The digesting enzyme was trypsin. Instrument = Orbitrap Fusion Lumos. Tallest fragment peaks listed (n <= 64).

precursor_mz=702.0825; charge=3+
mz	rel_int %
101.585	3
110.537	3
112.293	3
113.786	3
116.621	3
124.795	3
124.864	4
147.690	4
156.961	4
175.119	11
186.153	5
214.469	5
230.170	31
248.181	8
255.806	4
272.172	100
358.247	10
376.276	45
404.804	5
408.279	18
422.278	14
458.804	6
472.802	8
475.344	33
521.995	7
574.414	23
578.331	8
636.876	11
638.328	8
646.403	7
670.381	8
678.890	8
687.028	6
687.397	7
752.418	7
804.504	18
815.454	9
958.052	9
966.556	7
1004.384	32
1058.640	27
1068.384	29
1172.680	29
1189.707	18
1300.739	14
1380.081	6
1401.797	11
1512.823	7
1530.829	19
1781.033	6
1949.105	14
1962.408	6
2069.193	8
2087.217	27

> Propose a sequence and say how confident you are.
[TMT6plex]-K[TMT6plex]QQTNNQTEVVK[TMT6plex], very strong

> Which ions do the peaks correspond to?
y1 at 376.276; y2 at 475.344; cleaved tag at 230.170; b6 at 1172.680; b5 at 1058.640; y3 at 574.414; b9 at 1530.829; y5 at 804.504; b3++ at 422.278; b7 at 1300.739; b8 at 1401.797; b2++ at 358.247; b10++ at 815.454; b4++ at 472.802; b6-NH3++ at 578.331; b9-H2O at 1512.823

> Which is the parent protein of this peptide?
DBIRD complex subunit ZNF326 (ZNF326, A0A8C0MM28), residues 372 to 383.